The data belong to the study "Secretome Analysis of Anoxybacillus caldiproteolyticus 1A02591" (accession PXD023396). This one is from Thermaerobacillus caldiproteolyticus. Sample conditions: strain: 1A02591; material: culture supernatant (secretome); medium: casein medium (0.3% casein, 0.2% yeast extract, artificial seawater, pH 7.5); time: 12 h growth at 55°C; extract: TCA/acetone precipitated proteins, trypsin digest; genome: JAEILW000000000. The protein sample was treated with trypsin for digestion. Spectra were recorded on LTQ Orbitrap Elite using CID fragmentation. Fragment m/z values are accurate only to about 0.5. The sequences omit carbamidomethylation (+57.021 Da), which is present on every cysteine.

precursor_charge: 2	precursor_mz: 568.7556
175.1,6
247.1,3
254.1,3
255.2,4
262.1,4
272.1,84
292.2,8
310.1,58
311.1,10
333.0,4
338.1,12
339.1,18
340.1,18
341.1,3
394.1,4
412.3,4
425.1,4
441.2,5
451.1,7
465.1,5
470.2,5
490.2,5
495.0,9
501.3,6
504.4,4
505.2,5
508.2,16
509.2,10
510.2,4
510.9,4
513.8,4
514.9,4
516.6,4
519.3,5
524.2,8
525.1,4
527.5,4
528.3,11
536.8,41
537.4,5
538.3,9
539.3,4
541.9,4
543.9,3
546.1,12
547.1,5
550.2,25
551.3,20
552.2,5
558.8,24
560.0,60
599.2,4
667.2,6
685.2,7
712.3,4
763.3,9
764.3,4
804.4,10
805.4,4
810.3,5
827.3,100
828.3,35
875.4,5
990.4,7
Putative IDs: {"M[Oxidation]NAHEIDYK": 0.99}
Elemental formula: C48H73N13O17S; Cleavages seen: 7 of 8; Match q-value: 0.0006; Taxon: Thermaerobacillus caldiproteolyticus; Residues the ladder does not order: M1-N2
Assigned peaks: 262.1 is b2, 292.2 is y2-18, 310.1 is y2, 333.0 is b3, 425.1 is y3, 470.2 is b4, 538.3 is y4, 539.3 is y4+i, 560.0 is precursor-18(2+), 599.2 is b5, 667.2 is y5, 712.3 is b6, 804.4 is y6, 805.4 is y6+i, 810.3 is b7-17, 827.3 is b7, 828.3 is b7+i, 875.4 is y7, 990.4 is b8